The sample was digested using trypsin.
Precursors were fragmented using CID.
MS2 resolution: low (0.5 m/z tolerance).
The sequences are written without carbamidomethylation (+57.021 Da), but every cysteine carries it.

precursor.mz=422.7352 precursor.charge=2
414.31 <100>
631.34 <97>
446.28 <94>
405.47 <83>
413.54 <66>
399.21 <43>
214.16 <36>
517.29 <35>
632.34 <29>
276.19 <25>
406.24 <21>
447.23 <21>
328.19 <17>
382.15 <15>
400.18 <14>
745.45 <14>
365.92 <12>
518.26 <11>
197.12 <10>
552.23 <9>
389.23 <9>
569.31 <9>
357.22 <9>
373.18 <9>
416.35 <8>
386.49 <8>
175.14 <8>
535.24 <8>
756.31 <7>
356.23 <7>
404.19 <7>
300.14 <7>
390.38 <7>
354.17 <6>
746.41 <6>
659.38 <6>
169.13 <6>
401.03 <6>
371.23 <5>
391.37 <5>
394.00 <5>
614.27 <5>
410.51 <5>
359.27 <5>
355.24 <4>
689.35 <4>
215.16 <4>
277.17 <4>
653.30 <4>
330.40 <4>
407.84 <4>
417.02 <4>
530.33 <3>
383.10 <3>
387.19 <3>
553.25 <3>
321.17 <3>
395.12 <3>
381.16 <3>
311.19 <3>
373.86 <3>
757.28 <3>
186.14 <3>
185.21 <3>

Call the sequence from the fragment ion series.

Precursor (2+) at m/z 422.7352: neutral mass 843.456 Da.

y ions read from the C-terminal end; the starting point is water plus a proton (19.018):
y1 175.14: +156.12 = R
y2 276.19: +101.05 = T
y3 389.23: +113.04 = L/I
y4 446.28: +57.05 = G
y5 517.29: +71.01 = A
y6 631.34: +114.05 = N
y7 745.45: +114.11 = N
Intact peptide (MH+) less the final y ion: 99.01 = V

Series: b; read from: N-terminus; start: a proton (1.007):
b2 214.16: +213.15 = possibly G + R, or N + V (order not shown)
b3 328.19: +114.03 = N
b4 399.21: +71.02 = A
b6 569.31: +170.10 = possibly A + V, or G + L/I (order not shown)
(MH+ - H2O) less the final b ion: 257.14 = possibly A + W, or C(+57.02) + P, or E + K/Q, or R + T (order not shown)

This spectrum was matched to VNNAGITR, which has a computed mass of 843.456 Da. These steps cannot tell L from I.

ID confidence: high, 99%
Identified fragments: 175.14 is y1; 276.19 is y2; 389.23 is y3; 446.28 is y4; 517.29 is y5; 631.34 is y6; 745.45 is y7; 373.18 is y7++; 214.16 is b2; 328.19 is b3; 399.21 is b4; 569.31 is b6; 197.12 is b2-NH3; 311.19 is b3-NH3; 381.16 is b4-H2O; 382.15 is b4-NH3; 552.23 is b6-NH3; 653.30 is b7-NH3; 186.14 is a2; 300.14 is a3; 413.54 is precursor-H2O++; 383.10 is b4-NH3 13C; 400.18 is b4 13C; 447.23 is y4 13C; 518.26 is y5 13C; 553.25 is b6-NH3 13C; 632.34 is y6 13C; 746.41 is y7 13C